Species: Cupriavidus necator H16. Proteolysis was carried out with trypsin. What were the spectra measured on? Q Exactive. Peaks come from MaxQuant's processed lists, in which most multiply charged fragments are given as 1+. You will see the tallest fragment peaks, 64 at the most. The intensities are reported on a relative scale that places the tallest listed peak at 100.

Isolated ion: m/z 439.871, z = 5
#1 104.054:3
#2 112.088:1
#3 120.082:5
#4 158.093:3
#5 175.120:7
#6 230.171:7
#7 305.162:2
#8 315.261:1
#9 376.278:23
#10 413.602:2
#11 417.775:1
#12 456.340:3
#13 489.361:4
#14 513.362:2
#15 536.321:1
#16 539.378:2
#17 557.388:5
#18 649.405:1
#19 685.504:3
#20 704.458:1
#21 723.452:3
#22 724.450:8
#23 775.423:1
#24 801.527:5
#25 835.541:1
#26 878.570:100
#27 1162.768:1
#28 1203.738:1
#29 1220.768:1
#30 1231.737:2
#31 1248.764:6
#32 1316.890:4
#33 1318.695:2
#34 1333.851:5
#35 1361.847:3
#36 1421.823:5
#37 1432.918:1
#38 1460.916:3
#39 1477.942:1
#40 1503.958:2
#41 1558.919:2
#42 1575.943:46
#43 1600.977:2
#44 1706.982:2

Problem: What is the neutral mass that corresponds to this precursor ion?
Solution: The m/z less the proton mass (1.00728), all multiplied by 5, is 2194.319 Da.

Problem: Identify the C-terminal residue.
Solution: Lysine (K)

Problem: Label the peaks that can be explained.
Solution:
376.278 → y1
489.361 → y2
801.527 → b3
1248.764 → b7
1361.847 → b8
1460.916 → b9
1575.943 → b10
1706.982 → b11
1231.737 → b7-NH3
1558.919 → b10-NH3
1220.768 → a7
1333.851 → a8
1432.918 → a9
104.054 → Imm-M
112.088 → Imm-R-NH3
230.171 → tag ion

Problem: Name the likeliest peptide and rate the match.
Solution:
* [TMT6plex]-VK[TMT6plex]DGRPHIVDMIK[TMT6plex]: confident, 99%

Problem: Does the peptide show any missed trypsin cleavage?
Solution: No cut occurred after K2, so the count is 1.

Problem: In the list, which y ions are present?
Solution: y1 and y2.

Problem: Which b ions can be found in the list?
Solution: b3, b7, b8, b9, b10 and b11.

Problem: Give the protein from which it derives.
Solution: Carbamoyl phosphate synthase large chain (carB2, Q0K8Y0), residues 1002 to 1014.